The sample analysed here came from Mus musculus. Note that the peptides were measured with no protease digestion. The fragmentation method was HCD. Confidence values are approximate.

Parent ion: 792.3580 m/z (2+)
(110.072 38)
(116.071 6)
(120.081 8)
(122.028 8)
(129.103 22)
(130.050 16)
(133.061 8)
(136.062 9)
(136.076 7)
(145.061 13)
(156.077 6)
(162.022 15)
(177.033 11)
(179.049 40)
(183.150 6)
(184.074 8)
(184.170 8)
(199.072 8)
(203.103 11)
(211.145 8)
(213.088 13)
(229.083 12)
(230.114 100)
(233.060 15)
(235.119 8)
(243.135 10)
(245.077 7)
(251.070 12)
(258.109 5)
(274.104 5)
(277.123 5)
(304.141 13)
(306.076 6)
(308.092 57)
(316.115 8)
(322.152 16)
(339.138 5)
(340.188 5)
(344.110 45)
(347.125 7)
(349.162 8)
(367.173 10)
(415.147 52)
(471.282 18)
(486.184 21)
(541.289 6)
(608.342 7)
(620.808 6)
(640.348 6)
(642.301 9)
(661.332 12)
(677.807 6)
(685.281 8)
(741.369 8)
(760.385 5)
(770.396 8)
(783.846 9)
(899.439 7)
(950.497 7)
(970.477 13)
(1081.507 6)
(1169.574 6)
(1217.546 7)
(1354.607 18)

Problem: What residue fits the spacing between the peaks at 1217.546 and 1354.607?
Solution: The match is histidine (H): gap 137.061, residue mass 137.059.

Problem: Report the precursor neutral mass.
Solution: 1582.701 Da, found by subtracting 1.00728 from the m/z and multiplying the difference by 2.

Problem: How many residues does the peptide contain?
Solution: Number of residues: 14.

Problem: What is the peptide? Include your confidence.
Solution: [Acetyl]-GEDAAQAEKFQHPN
Assignment confidence: 99%
Other contenders: none in contention

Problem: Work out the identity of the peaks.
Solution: 110.072 immonium H | 120.081 immonium F | 133.061 y1 | 213.088 y2-NH3 | 229.083 b2 | 230.114 y2 | 235.119 int. HP | 245.077 int. ED | 258.109 int. DAA | 316.115 a3 | 344.110 b3 | 349.162 y3-H2O | 367.173 y3 | 415.147 b4 | 486.184 b5 | 541.289 int. KFQH | 620.808 y11++ | 642.301 y5 | 677.807 b12++ | 685.281 b7 | 770.396 y6 | 783.846 precursor-NH3++ | 899.439 y7 | 970.477 y8 | 1081.507 y9-NH3 | 1169.574 y10 | 1217.546 b11 | 1354.607 b12

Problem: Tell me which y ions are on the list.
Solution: y1, y2, y3, y5, y6, y7, y8, y10 and y11.

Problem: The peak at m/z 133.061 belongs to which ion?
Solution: Peak m/z 133.061 -> y1: the last residue (N), charge 1+.

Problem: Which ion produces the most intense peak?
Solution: At m/z 230.114 the ion is y2, which denotes the last 2 residues (PN), charge 1+.